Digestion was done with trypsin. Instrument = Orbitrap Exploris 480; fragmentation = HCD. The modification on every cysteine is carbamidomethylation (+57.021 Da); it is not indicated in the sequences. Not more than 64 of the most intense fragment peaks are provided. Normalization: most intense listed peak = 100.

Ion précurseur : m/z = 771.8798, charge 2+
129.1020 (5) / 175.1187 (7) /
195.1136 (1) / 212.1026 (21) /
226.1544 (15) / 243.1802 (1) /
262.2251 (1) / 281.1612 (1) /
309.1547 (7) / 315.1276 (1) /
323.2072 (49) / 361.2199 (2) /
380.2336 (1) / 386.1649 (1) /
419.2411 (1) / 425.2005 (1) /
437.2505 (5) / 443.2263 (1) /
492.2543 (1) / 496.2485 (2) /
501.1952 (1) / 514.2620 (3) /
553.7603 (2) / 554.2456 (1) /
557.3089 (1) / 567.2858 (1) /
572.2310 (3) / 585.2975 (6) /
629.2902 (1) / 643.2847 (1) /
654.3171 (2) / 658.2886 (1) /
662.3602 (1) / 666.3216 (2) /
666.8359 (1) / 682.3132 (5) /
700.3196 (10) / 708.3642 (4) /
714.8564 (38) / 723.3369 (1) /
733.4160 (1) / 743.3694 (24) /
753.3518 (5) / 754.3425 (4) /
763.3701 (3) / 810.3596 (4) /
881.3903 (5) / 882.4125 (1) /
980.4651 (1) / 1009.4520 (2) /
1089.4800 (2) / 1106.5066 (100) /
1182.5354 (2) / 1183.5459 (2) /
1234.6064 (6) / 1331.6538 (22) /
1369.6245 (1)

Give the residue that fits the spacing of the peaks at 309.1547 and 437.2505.
Difference 128.0958, in line with lysine (K) (residue mass 128.0950).

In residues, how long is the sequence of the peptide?
The peptide is 15 residues long.

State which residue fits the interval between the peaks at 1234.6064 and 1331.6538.
Taking the difference yields 97.0474, in agreement with proline (P), residue mass 97.0528.

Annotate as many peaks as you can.
175.1187 (y1 +R), 361.2199 (y3 +SV), 492.2543 (y4 +M), 810.3596 (y7 +SCA), 881.3903 (y8 +A), 1009.4520 (y9 +Q), 1106.5066 (y10 +P), 553.7603 (y10²⁺), 1234.6064 (y11 +K), 1331.6538 (y12 +P), 714.8564 (y13²⁺ +P), 743.3694 (y14²⁺ +G), 212.1026 (b3 +GGP), 309.1547 (b4 +P), 437.2505 (b5 +K), 662.3602 (b7 +PQ), 980.4651 (b10 +ASC), 1182.5354 (b12 +AM), 1089.4800 (y10-NH3), 419.2411 (b5-H2O), 281.1612 (a4), 763.3701 (precursor-NH3²⁺), 195.1136 (int PP), 226.1544 (int PK), 323.2072 (int PPK), 1183.5459 (b12 13C)

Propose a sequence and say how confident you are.
GGPPKPQASCAMSVR (99%)